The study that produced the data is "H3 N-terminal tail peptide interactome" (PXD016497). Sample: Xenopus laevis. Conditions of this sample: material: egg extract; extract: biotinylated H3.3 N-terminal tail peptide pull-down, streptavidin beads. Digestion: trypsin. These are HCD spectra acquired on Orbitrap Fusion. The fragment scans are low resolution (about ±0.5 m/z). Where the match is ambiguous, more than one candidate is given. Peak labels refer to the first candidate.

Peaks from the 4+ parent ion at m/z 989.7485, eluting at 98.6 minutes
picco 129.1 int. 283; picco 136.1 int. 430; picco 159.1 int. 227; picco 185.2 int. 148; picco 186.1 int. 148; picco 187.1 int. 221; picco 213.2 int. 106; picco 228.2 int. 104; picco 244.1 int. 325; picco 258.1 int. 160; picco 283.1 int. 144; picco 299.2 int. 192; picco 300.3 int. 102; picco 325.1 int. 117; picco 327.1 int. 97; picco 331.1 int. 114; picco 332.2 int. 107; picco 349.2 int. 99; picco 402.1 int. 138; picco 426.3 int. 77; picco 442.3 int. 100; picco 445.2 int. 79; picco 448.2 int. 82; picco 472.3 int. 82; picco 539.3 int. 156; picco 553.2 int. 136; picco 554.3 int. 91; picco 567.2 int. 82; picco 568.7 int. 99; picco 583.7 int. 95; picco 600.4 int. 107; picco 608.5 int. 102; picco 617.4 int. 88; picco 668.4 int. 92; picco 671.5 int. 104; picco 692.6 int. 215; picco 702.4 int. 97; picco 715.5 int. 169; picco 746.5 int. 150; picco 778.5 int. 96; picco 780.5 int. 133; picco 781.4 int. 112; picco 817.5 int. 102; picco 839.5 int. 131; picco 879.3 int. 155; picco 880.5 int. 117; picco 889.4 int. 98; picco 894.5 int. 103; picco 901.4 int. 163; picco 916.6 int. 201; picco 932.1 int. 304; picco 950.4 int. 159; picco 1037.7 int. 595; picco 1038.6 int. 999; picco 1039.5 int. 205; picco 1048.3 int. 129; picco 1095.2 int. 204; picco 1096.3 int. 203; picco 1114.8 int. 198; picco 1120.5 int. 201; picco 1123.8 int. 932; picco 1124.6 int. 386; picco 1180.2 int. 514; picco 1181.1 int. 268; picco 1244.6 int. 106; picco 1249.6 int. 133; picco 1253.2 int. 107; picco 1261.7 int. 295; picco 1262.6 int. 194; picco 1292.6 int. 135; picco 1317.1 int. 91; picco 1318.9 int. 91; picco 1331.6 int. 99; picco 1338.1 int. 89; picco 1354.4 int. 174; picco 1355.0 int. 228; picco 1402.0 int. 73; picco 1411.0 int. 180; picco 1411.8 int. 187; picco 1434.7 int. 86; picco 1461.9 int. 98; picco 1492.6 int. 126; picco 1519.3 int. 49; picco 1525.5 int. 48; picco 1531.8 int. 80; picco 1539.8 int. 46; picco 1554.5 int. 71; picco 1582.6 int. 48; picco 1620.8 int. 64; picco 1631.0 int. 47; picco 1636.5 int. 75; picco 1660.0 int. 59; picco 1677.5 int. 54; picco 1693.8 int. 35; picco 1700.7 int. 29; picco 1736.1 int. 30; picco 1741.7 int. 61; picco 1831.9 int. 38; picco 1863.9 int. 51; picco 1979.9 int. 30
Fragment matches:
- 129.1: y1-H2O
- 136.1: imm Y
- 159.1: a2
- 187.1: b2
- 244.1: y2
- 258.1: b3
- 426.3: y4-H2O
- 472.3: y8++
- 600.4: y5
- 692.6: y19+++
- 715.5: y6
- 746.5: y13++
- 839.5: y15++
- 932.1: y17++
- 1037.7: y19++ or b10
- 1095.2: y20++
- 1123.8: y21++
- 1180.2: y22++
- 1249.6: b12
- 1261.7: y23++
- 1292.6: y11
- 1354.4: y25++
- 1411.0: y26++
- 1434.7: b14
- 1620.8: y14
- 1693.8: b16-NH3
- 1736.1: y32-H2O++
- 1863.9: b18-H2O
Hits:
1. SVAPLNLDNLVIGQYIGNPDGQGEAQEGYLDDRTVPK [99%]
Modifications: none; Elemental formula: C172H271N47O60; Precursor error: +1.3 ppm; Share of listed intensity explained: 41%; Backbone bonds with an ion: 18 of 36; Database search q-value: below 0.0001; Measured neutral mass: 3954.965 Da